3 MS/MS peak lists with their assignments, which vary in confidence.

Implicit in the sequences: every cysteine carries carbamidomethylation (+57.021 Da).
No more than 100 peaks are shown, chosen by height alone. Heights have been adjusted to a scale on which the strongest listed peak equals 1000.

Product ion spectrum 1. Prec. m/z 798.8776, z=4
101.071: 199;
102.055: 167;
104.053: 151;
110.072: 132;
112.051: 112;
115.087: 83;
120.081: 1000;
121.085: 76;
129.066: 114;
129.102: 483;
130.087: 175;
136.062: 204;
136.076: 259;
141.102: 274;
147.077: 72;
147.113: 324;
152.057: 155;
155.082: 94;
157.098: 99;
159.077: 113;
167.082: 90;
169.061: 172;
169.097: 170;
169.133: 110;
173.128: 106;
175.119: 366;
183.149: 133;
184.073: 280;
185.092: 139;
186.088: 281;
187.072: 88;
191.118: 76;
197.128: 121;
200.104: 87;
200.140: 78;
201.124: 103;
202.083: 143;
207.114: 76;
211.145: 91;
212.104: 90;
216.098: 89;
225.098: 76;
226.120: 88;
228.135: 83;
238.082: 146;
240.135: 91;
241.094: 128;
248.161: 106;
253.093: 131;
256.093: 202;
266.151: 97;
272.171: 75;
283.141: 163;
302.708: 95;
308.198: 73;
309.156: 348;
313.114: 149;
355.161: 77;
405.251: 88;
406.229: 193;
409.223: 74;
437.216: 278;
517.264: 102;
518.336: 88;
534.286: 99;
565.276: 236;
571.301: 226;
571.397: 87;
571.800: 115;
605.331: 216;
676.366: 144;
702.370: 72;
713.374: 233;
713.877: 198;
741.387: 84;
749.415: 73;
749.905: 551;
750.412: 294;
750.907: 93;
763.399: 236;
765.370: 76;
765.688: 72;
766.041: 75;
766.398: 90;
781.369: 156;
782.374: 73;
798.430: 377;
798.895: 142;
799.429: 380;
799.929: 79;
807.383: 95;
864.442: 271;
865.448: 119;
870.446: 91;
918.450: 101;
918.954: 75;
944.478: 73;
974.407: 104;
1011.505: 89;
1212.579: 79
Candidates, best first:
1. GGGS[Phospho]PVQGGQGQGGGPPPLLMANSFTSAAQGTTK (highly likely, 90%)
Chemical formula: C131H211N40O49PS; Source protein: Phospholipid-binding protein (NCU02026, Q1K923)
What each peak is: 147.113 (y1), 248.161 (y2), 406.229 (y4), 534.286 (y5), 605.331 (y6), 676.366 (y7), 763.399 (y8), 864.442 (y9), 1011.505 (y10), 1212.579 (y12), 129.102 (y1-H2O), 130.087 (y1-NH3), 517.264 (y5-NH3), 241.094 (b4-H3PO4), 437.216 (b6-H3PO4), 565.276 (b7-H3PO4), 807.383 (b10-H3PO4), 212.104 (internal-GGP), 308.198 (internal-PPL), 309.156 (internal-GGPP), 405.251 (internal-PPPL), 518.336 (internal-PPPLL), 101.071 (immonium Q), 104.053 (immonium M), 120.081 (immonium F), 121.085 (immonium F M+1), 865.448 (y9 M+1)

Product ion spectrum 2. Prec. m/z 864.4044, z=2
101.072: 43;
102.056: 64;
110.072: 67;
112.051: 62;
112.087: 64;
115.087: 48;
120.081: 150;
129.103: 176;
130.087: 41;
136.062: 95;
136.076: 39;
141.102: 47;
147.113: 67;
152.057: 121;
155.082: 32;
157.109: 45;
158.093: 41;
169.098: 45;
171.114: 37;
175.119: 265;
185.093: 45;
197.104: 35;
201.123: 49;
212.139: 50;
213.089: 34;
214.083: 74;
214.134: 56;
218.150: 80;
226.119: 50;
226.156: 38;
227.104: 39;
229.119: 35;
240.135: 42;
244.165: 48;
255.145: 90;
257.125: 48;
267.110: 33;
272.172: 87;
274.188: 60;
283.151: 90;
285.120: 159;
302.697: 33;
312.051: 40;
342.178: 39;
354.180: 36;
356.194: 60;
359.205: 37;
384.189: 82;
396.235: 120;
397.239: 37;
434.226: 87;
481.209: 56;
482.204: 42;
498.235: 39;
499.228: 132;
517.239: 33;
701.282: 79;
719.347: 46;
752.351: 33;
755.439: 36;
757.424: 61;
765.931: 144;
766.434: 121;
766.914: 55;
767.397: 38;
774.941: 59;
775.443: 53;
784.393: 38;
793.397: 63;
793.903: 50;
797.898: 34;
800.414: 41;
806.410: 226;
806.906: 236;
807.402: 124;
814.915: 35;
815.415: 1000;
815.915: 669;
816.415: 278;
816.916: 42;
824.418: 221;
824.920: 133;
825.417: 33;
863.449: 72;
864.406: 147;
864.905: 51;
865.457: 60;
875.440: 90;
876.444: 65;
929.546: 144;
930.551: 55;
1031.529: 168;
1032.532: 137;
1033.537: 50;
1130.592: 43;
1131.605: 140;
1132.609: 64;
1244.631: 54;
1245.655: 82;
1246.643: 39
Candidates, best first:
1. RGS[Phospho]TDSDAATTIISPR (highly likely, 95%)
Chemical formula: C66H115N22O30P; Source protein: Autophagy-related protein 14 (NCU02846, Q7SDQ6)
What each peak is: 175.119 (y1), 272.172 (y2), 359.205 (y3), 929.546 (y9), 1131.605 (y11), 1246.643 (y12), 214.134 (b2), 157.109 (y1-H2O), 158.093 (y1-NH3), 255.145 (y2-NH3), 342.178 (y3-NH3), 197.104 (b2-NH3), 283.151 (b3-H3PO4), 499.228 (b5-H3PO4), 701.282 (b7-H3PO4), 815.415 (precursor-H3PO4++), 864.406 (precursor++), 112.087 (immonium R-NH3), 815.915 (precursor-H3PO4++ M+1), 816.415 (precursor-H3PO4++ M+2), 816.916 (precursor-H3PO4++ M+3), 864.905 (precursor++ M+1), 930.551 (y9 M+1), 1132.609 (y11 M+1)

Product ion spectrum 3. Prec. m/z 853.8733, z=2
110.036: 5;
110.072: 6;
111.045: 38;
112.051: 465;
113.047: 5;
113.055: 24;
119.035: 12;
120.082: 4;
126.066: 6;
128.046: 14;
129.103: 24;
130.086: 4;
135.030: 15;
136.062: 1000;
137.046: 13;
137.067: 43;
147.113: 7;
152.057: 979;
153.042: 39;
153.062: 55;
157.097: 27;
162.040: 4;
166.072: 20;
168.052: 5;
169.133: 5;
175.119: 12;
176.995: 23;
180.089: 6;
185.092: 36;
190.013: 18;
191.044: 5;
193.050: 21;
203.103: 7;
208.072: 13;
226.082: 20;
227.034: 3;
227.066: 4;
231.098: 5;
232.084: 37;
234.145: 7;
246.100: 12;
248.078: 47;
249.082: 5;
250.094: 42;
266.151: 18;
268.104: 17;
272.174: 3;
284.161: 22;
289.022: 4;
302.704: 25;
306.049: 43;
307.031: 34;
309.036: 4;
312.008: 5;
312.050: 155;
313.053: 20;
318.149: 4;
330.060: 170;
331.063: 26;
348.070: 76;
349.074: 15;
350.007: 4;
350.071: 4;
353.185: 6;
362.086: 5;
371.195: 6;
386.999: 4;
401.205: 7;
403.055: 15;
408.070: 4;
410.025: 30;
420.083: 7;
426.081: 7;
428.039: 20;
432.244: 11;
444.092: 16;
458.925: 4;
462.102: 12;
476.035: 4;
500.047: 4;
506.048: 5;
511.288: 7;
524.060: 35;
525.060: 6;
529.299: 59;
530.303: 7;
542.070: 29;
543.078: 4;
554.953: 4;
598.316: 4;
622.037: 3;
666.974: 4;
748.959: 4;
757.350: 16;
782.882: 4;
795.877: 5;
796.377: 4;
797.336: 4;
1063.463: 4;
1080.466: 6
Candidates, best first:
1. SPVSSSGGHNTS[Phospho]PPTSK (about even, 55%)
2. SPVSSSGGHNT[Phospho]SPPTSK (less likely, 20%)
3. SPVS[Phospho]SSGGHNTSPPTSK (less likely, 5%)
What each peak is for the leading candidate: 147.113 (y1), 234.145 (y2), 432.244 (y4), 529.299 (y5), 797.336 (y7), 185.092 (b2), 284.161 (b3), 371.195 (b4), 129.103 (y1-H2O), 130.086 (y1-NH3), 511.288 (y5-H2O), 598.316 (y6-H3PO4), 266.151 (b3-H2O), 353.185 (b4-H2O), 1080.466 (b12-H3PO4), 157.097 (a2), 110.072 (immonium H), 530.303 (y5 M+1)

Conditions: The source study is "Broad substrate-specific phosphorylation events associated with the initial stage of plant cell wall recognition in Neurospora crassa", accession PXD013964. Sample from Neurospora crassa. Experimental condition: strain: FGSC 2489; genotype: wild type; medium: Vogel's salts, pre-grown on 2% sucrose; treatment: glucomannodextrins; dose: 2 mM; time: 2 minute; extract: IMAC phosphopeptide enrichment. Proteins were subjected to digestion with trypsin. The instrument was Q Exactive.